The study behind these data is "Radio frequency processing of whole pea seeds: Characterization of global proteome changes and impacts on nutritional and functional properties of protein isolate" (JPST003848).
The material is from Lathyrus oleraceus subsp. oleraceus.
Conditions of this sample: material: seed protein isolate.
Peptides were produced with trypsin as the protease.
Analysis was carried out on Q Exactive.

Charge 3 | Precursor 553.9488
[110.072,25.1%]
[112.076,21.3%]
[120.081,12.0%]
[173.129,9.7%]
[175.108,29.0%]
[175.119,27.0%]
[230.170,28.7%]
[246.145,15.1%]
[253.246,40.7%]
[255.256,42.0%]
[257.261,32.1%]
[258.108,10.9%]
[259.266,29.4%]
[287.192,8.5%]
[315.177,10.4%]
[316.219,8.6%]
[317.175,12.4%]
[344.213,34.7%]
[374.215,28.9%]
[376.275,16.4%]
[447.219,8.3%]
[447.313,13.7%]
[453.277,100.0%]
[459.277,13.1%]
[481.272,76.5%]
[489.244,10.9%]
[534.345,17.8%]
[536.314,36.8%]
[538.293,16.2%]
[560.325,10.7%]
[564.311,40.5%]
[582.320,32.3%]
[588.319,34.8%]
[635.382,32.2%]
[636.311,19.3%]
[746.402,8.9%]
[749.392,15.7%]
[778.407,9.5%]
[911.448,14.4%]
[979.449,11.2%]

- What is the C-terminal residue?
  Arginine, i.e. R.

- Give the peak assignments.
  {"110.072": "imm H", "120.081": "imm F", "175.119": "y1", "230.170": "whole tag", "287.192": "b1", "316.219": "a2", "344.213": "b2", "374.215": "y3", "447.219": "b7-18^2", "453.277": "a3", "481.272": "b3", "489.244": "y4", "564.311": "b4-18", "582.320": "b4", "636.311": "y5", "749.392": "y6", "778.407": "b6-18", "911.448": "b7", "979.449": "y8"}

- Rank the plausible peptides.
  (tmt)-GGHTVDDIFDQAR (confidence 99%)

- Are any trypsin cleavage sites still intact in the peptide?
  None.

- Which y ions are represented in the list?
  y1, y3, y4, y5, y6 and y8.

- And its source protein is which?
  Uncharacterized protein (KIW84_020804, A0A9D5B4K5, Pisum sativum), residues 166 to 178; the same sequence is also encoded elsewhere (other genes: 1).